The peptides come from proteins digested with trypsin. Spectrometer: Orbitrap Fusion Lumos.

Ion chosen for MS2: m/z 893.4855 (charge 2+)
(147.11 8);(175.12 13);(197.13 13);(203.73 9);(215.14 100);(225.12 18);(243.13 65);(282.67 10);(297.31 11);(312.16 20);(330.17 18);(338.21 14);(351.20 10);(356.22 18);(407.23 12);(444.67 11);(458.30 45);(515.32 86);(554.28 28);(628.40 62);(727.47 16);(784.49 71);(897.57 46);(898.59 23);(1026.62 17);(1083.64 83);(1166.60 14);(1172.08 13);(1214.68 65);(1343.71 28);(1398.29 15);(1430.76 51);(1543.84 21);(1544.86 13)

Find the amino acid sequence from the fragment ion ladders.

A neutral mass of 1784.956 Da follows from the precursor at m/z 893.4855 with charge 2+.

y-ion series, C-terminus onward, starting at 19.018 (water plus a proton):
y1 147.11: +128.09 = K
y 458.30: +311.19 = a gap of unknown composition
y 515.32: +57.02 = G
y 628.40: +113.08 = L/I
y 727.47: +99.07 = V
y 784.49: +57.02 = G
y 897.57: +113.08 = L/I
y 1026.62: +129.05 = E
y 1083.64: +57.02 = G
y 1214.68: +131.04 = M
y 1343.71: +129.03 = E
y 1543.84: +200.13 = a gap (could be L/I + S, or T + V, in either order)
Going from the last y ion to the whole peptide (MH+): 242.12 = a gap (could be E + L/I, or K + N, in either order)

We read the b series from the N-terminus, starting from a proton (1.007):
b2 243.13: +242.12 = a gap (could be E + L/I, or K + N, in either order)
b3 356.22: +113.09 = L/I

b 356.22 plus y 1343.71 differs from the neutral mass plus two protons by 87.04 = S

Sequence with mass gaps: (242.12 Da)LSEMGELGVLG(311.19 Da)K. L = Leu or Ile.

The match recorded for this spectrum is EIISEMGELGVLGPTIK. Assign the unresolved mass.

242.12: EI, 242.127 by calculation
311.19: PTI, 311.185 by calculation
Peptide mass: 1784.959 Da (calculated).

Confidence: 99%
Labelled peaks: 147.11 y1 | 215.14 a2 | 225.12 b2-18 | 243.13 b2 | 312.16 internal-ISE-18 | 330.17 internal-ISE | 338.21 b3-18 | 356.22 b3 | 458.30 y4 | 515.32 y5 | 554.28 b5-18 | 628.40 y6 | 727.47 y7 | 784.49 y8 | 897.57 y9 | 1026.62 y10 | 1083.64 y11 | 1214.68 y12 | 1343.71 y13 | 1430.76 y14 | 1543.84 y15